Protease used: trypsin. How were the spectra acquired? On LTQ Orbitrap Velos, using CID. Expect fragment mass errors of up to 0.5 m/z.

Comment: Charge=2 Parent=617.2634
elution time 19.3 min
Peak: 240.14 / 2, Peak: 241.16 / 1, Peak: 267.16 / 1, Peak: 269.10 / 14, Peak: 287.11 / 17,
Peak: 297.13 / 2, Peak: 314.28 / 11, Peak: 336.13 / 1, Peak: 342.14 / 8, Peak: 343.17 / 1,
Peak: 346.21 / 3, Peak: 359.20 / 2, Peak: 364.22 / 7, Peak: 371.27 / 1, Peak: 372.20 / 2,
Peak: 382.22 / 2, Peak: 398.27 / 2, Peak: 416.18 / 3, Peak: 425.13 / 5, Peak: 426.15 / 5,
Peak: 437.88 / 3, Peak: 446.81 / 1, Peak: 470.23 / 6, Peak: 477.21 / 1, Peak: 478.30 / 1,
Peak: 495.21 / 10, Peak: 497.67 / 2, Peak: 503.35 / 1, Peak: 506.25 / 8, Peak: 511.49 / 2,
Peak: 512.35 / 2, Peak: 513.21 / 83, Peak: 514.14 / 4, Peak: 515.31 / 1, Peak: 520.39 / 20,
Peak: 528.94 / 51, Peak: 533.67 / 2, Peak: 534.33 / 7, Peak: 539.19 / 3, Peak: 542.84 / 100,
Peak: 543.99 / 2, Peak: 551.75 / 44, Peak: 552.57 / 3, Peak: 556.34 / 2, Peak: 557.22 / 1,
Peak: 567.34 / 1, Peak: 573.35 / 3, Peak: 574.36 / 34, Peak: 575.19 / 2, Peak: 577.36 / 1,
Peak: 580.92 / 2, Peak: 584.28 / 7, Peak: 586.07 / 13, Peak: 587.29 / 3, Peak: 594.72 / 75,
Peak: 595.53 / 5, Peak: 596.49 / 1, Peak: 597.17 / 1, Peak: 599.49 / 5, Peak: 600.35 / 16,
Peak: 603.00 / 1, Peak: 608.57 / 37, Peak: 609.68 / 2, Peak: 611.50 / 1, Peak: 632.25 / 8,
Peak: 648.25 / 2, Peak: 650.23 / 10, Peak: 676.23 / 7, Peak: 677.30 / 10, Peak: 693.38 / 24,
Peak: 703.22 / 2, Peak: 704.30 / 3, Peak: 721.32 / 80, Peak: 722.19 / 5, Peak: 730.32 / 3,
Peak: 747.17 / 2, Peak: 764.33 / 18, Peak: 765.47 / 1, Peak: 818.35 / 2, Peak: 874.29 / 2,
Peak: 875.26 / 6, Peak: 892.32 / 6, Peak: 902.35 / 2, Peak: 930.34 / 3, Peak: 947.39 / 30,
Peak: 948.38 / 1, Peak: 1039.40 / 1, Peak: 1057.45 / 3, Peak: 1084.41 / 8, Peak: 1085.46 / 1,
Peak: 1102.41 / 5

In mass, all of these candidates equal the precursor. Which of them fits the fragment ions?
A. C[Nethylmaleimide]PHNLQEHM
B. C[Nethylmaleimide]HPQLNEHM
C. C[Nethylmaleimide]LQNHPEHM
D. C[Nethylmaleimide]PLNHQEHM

It is C, C[Nethylmaleimide]LQNHPEHM.

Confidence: 0.99
Labelled peaks:
542.84 → b8^2
513.21 → y4
721.32 → b5
608.57 → precursor-H2O^2
947.39 → b7
693.38 → a5
764.33 → y6
287.11 → y2
269.10 → y2-H2O
314.28 → a2
495.21 → y4-H2O
650.23 → y5
342.14 → b2
1084.41 → b8
632.25 → y5-H2O
584.28 → b4
875.26 → y7-NH3
470.23 → b3
892.32 → y7
722.19 → b5 iso1
514.14 → y4 iso1
704.30 → b5-NH3
416.18 → y3
930.34 → b7-NH3
703.22 → b5-H2O
818.35 → b6
874.29 → y7-H2O
948.38 → b7 iso1
1085.46 → b8 iso1
765.47 → y6 iso1